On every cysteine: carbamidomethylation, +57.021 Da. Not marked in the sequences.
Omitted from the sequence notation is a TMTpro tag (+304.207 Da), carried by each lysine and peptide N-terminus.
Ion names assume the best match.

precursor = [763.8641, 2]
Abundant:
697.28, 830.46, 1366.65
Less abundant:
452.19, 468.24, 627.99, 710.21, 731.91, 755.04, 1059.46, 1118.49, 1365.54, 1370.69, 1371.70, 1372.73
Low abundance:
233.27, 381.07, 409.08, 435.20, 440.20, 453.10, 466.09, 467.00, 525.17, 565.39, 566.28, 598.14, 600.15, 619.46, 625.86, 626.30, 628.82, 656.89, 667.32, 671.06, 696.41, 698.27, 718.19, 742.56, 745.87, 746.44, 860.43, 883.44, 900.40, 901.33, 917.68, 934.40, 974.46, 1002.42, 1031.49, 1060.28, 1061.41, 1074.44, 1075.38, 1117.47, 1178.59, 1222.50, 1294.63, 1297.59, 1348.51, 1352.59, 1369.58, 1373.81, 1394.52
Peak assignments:
mz,ion
667.32,y7
830.46,y8
1002.42,y10
1059.46,y11
468.24,b1
525.17,b2
697.28,b4
860.43,b5
974.46,b7
1031.49,b8
1178.59,b9
1352.59,b11
440.20,a1
755.04,precursor-H2O^2
698.27,b4 iso1
1060.28,y11 iso1
Possible peptides:
#1 YGGDYGGGFSSR	very strong
Calculated monoisotopic mass: 1525.7122 Da; Error: +0.9 ppm; Bond coverage: 8 of 11; Species: Mus musculus

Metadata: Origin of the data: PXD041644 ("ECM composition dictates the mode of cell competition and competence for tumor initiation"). This one is from Mus musculus. Experimental condition: material: dermis. The sample was digested using trypsin. Fragment spectra were generated by CID and measured on Orbitrap Fusion Lumos. Fragment masses are of low resolution, good to about 0.5 m/z.